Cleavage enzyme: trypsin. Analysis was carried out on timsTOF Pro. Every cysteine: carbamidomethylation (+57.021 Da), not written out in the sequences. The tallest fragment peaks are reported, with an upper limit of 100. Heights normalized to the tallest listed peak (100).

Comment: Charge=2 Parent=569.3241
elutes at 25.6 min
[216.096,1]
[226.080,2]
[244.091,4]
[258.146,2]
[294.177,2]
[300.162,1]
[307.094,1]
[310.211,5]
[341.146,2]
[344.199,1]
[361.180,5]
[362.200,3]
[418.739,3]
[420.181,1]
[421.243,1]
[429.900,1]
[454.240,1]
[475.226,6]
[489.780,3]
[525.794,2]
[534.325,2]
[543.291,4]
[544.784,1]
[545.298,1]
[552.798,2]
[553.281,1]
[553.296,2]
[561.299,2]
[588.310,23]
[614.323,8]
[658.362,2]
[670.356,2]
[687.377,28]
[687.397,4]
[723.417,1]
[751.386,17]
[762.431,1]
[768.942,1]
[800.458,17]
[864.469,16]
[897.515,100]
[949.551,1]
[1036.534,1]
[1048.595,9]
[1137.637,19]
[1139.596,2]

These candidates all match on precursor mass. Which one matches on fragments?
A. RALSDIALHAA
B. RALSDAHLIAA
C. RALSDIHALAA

Option B: RALSDAHLIAA. Matched fragment ions of the b and y series: 2 for A, 5 for B and 3 for C.

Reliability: 98%
Peaks accounted for: 543.29 is b5, 614.32 is b6, 751.39 is b7, 864.47 is b8, 1048.60 is b10, 1137.64 is parent